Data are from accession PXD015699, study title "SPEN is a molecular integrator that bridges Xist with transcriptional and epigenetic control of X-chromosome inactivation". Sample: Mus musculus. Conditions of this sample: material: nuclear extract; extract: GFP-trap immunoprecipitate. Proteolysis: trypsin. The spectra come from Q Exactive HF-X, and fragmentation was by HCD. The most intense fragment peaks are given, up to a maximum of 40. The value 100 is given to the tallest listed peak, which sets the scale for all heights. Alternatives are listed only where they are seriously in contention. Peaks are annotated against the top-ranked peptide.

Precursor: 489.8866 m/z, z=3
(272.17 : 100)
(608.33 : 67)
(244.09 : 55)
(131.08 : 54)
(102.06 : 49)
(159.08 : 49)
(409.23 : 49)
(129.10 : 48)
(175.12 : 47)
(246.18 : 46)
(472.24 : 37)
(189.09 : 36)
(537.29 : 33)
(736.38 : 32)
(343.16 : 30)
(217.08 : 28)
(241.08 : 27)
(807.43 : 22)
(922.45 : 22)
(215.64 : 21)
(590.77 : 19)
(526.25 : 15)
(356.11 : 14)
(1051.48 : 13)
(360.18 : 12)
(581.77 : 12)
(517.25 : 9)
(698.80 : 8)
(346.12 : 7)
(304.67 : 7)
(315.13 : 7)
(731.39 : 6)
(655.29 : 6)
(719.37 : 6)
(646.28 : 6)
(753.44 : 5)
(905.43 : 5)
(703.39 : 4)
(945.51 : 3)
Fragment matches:
- y1 +R, 175.12
- y2 +P, 272.17
- y3 +H, 409.23
- y4 +Q, 537.29
- y5 +A, 608.33
- y5++, 304.67
- y6 +Q, 736.38
- y7 +A, 807.43
- y8 +D, 922.45
- y9 +E, 1051.48
- y9++, 526.25
- y10++ +E, 590.77
- y11++ +E, 655.29
- y12++ +S, 698.80
- b2 +AS, 159.08
- y6-NH3, 719.37
- y6-NH3++, 360.18
- y8-NH3, 905.43
- y9-H2O++, 517.25
- y10-H2O++, 581.77
- y11-H2O++, 646.28
- a2, 131.08
- SE-CO internal, 189.09
- SE internal, 217.08
- DAQ internal, 315.13
- SEE internal, 346.12
- E immonium, 102.06
Peptide: ASEEEDAQAQHPR - very high
Mods: none
Calculated mass: 1466.6386 Da
Error: -0.4 ppm
Bond coverage: 12 of 12
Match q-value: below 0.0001
Protein's organism: Mus musculus
Precursor neutral mass: 1466.638 Da